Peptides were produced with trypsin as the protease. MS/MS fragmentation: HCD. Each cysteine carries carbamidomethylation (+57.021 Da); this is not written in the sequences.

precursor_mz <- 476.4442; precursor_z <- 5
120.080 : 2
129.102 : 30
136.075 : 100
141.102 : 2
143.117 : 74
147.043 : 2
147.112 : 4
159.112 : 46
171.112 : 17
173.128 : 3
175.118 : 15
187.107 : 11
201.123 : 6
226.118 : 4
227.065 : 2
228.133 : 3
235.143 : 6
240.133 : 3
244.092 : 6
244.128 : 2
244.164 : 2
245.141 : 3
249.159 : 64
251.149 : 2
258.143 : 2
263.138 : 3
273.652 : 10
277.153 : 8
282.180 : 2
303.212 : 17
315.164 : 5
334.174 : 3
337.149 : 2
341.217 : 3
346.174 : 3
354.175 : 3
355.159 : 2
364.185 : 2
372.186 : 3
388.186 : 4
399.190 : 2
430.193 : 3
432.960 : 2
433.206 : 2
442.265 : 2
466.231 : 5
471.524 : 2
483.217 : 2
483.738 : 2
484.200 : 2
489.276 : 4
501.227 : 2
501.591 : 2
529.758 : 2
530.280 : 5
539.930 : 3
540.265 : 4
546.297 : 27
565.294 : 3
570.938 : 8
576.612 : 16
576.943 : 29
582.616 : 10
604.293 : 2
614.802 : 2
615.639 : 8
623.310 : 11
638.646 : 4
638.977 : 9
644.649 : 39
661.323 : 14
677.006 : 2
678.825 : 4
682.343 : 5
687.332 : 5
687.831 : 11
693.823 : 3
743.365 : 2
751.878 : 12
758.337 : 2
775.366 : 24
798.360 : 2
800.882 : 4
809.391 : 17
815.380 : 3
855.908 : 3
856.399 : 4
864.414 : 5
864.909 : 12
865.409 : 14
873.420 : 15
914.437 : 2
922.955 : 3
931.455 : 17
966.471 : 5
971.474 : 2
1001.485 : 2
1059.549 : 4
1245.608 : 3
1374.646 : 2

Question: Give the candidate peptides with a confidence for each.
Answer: AVYISVQDKEGEKGVNN[Deamidated]GGEKR, 0.99

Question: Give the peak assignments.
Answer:
y1	175.12
y2	303.21
y4	489.28
y4^2	245.14
y5	546.30
y5^2	273.65
y6	661.32
y7	775.37
y7^2	388.19
y9	931.46
y9^2	466.23
y10	1059.55
y10^2	530.28
y12	1245.61
y12^2	623.31
y13	1374.65
y13^2	687.83
y14^2	751.88
y14^3	501.59
y15^2	809.39
y15^3	539.93
y16^2	873.42
y16^3	582.62
y17^2	922.96
y17^3	615.64
y18^2	966.47
y18^3	644.65
y19^3	682.34
b2	171.11
b3	334.17
y7-17	758.34
y12-17^2	614.80
y13-18^2	678.83
y14-17^2	743.37
y15-17^2	800.88
y16-18^2	864.41
y16-17^2	864.91
a2	143.12
int. SV-28	159.11
int. IS-28	173.13
int. SV	187.11
int. IS	201.12
int. VQ	228.13
int. VY-28	235.14
int. KE-18	240.13
int. QD	244.09
int. DK	244.13
int. YI-28	249.16
int. KE	258.14
int. VY	263.14
int. YI	277.15
int. SVQ	315.16
int. YIS-18	346.17
int. YIS	364.19
int. QDK	372.19
int. SVQD	430.19
int. QDKE	501.23
imm. Y	136.08
y15^3+i	540.27
y16-17^2+i	865.41

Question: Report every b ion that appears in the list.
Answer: b2 and b3.

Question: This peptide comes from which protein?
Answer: Protein PBDC1 (PBDC1, Q9BVG4), residues 157 to 178.

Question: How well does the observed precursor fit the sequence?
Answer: Calc. m/z 476.4447, error -1.2 ppm.